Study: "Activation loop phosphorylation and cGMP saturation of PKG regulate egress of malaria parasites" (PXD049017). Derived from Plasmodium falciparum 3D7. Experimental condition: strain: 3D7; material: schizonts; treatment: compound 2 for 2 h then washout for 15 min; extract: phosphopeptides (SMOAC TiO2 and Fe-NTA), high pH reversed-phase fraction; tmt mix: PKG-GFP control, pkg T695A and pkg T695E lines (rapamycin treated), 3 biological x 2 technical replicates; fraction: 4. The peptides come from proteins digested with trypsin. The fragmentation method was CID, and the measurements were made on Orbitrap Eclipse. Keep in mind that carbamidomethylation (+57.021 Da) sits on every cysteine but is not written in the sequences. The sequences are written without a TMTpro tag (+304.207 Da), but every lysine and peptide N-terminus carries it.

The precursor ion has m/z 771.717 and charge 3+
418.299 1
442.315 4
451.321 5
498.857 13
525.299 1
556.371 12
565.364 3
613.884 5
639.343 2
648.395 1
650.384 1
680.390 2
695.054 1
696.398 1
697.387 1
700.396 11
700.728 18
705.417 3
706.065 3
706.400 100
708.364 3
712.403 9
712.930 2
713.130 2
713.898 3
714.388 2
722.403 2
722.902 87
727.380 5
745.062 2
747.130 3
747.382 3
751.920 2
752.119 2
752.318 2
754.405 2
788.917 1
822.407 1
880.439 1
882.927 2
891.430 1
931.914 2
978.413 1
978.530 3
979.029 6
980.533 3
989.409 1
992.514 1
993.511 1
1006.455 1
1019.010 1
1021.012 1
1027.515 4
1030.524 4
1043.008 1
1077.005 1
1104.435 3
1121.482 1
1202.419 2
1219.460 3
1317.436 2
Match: GYNS(ph)NS(ph)DDIKK
Posterior probability: 0.99
Not ruled out: none found
Calculated mass: 2312.1272 Da; Backbone bonds with an ion: 9 of 10; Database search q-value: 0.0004; From protein: Putative E3 ubiquitin-protein ligase protein PFF1365c (PFF1365c, C6KTB7); Species: Plasmodium falciparum; Measured neutral mass: 2312.129 Da
Ion assignments: [(451.32, "y1 +K"), (442.32, "y2++ +K"), (498.86, "y3++ +I"), (556.37, "y4++ +D"), (613.88, "y5++ +D"), (697.39, "y6++ +S(ph)"), (754.41, "y7++ +N"), (525.30, "b2 +GY"), (639.34, "b3 +N"), (1202.42, "b7"), (1317.44, "b8 +D"), (931.91, "b10++ +IK"), (648.40, "y6-H3PO4++"), (705.42, "y7-H3PO4++"), (788.92, "y8-H3PO4++"), (708.36, "b4-H3PO4"), (822.41, "b5-H3PO4"), (989.41, "b6-H3PO4"), (1104.44, "b7-H3PO4"), (1219.46, "b8-H3PO4"), (882.93, "b10-H3PO4++")]